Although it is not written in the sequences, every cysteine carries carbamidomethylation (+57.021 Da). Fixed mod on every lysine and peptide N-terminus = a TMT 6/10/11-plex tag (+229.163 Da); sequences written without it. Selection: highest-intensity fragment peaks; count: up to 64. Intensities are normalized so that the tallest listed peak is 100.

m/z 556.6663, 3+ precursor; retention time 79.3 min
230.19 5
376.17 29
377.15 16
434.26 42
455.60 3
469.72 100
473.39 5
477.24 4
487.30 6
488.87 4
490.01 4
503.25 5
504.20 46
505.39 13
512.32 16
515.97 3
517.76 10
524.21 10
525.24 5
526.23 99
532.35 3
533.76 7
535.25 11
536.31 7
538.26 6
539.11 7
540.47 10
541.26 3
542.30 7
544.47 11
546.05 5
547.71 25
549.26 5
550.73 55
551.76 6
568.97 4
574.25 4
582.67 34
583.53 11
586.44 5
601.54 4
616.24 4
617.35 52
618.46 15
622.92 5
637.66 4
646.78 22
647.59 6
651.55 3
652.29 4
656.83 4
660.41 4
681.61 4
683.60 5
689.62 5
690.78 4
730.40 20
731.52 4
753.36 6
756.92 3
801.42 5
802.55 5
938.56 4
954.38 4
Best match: GLSEHNALLQK, very high, 99%
Chemical formula: C68[13C]8H128N18[15N]2O21
Bond coverage: 7 of 10
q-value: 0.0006
Source protein: Voltage-dependent N-type calcium channel subunit alpha-1B (Cacna1b, O55017)
Annotated peaks:
469.72,b7^2
526.23,b8^2
550.73,precursor-H2O^3
617.35,y3
504.20,y2
434.26,b6^2
582.67,b9^2
376.17,y1
646.78,b10^2
730.40,y4
618.46,y3 iso1
505.39,y2 iso1
753.36,b5
801.42,y5
731.52,y4 iso1
616.24,b4

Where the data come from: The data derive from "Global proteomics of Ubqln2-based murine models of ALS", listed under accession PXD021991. The study covers Homo sapiens and Mus musculus. The sample was digested using trypsin. Ion dissociation was performed by CID. Expect fragment mass errors of up to 0.5 m/z.